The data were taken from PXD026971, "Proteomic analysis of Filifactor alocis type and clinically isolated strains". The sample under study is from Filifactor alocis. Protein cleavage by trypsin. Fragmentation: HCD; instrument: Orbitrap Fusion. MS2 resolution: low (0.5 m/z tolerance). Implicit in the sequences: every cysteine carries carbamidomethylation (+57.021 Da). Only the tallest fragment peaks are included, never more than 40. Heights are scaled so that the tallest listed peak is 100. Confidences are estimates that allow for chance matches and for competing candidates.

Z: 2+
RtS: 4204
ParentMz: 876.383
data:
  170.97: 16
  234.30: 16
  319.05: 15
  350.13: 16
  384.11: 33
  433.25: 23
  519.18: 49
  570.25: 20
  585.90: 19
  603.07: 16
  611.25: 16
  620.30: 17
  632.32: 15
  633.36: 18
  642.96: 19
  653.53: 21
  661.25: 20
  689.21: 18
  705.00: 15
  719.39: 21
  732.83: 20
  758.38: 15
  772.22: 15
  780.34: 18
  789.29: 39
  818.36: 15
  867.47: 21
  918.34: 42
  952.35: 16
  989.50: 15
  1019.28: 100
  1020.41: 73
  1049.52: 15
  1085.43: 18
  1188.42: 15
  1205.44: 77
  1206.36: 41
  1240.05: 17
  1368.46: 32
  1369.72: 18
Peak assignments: y3 +EER 433.25, y5 +EV 661.25, y6 +Q 789.29, y7 +E 918.34, y8 +T 1019.28, y9 +W 1205.44, y10 +Y 1368.46, b3 +YGY 384.11, y6-NH3 772.22, y9-NH3 1188.42, a4 519.18, prec-H2O^2 867.47, y8 isotope 1020.41, y9 isotope 1206.36
Best match: YGYYWTEQEVEER [99%]
Calculated mass: 1750.7475 Da
Matched intensity: 57%
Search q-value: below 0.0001
Protein: Glutamate dehydrogenase (gluD, D6GU59)
Location: 366-378
Order not shown by the fragments: Y1-Y3, E9-V10, E11-R13